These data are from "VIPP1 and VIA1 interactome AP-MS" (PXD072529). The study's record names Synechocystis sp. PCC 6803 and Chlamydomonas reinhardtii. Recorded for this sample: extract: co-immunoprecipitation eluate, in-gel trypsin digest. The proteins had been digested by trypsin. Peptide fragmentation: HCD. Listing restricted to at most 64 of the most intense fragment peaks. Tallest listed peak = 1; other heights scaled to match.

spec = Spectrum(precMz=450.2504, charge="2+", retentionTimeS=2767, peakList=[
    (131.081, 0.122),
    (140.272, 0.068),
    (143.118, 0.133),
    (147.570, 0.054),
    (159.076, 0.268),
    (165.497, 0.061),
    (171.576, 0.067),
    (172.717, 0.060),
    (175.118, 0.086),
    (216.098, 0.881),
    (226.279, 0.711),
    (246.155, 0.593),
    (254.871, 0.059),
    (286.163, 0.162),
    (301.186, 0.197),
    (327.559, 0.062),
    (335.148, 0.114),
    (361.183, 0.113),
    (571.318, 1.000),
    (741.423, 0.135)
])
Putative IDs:
- TGGLPLDAR [firm]
Mods: none
Theoretical neutral mass: 898.4872 Da
Precursor mass error: -1.1 ppm
Matched intensity: 68%
Backbone bonds with an ion: 6 of 8
From protein: 4-alpha-glucanotransferase (CHLRE_02g095126v5, A0A2K3E1T5)
Position in protein: 150-158
Observed mass: 898.486 Da
Order not shown by the fragments: T1-G2, P5-L6
Assigned peaks: [(571.318, "y5"), (216.098, "b3"), (246.155, "y2"), (159.076, "b2"), (286.163, "y5^2+"), (741.423, "y7"), (131.081, "a2"), (361.183, "y3"), (175.118, "y1")]